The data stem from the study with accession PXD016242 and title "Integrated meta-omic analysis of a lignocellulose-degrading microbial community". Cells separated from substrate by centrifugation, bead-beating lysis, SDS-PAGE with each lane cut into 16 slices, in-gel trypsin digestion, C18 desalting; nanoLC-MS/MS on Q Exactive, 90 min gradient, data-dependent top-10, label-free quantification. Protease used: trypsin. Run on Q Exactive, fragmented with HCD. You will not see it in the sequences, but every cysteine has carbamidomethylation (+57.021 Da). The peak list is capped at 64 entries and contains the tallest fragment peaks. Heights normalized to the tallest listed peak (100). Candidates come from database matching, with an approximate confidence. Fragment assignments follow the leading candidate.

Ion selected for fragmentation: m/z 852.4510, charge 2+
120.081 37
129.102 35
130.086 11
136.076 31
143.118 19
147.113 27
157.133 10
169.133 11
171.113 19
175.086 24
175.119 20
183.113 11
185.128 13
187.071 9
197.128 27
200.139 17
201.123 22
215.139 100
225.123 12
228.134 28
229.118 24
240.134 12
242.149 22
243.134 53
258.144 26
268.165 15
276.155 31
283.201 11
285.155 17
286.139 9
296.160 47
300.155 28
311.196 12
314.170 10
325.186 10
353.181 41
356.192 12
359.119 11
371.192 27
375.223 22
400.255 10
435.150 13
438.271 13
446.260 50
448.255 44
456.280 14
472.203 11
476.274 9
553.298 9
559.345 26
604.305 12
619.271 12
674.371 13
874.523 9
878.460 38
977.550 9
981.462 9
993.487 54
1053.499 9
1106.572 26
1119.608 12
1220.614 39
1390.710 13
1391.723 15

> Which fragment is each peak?
120.081 is immonium F; 129.102 is y1-H2O; 130.086 is y1-NH3; 143.118 is int GL-CO; 147.113 is y1; 157.133 is int LA-CO; 171.113 is int GL; 185.128 is int LA; 200.139 is int LN-CO; 201.123 is int LD-CO; 215.139 is a2; 225.123 is b2-H2O; 228.134 is int LN; 229.118 is int LD; 242.149 is int LAG; 243.134 is b2; 258.144 is y2-H2O; 276.155 is y2; 285.155 is int GLN; 296.160 is b3-H2O; 300.155 is int DIA; 314.170 is b3; 353.181 is b4-H2O; 356.192 is int AGLN; 371.192 is b4; 375.223 is y3; 435.150 is int DGFD; 446.260 is y4; 559.345 is y5; 674.371 is y6; 878.460 is y8; 993.487 is y9; 1106.572 is y10; 1220.614 is y11; 1390.710 is y13; 1391.723 is y13 M+1

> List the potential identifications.
ELAGLNLDGFDIAVEK [0.90]
Further peaks fit a co-eluting peptide: GDIDAINMVVTVDLTK (2+, m/z 852.45): 286.139 is b3; 472.203 is b5; 476.274 is y4; 874.523 is y8; 1119.608 is y10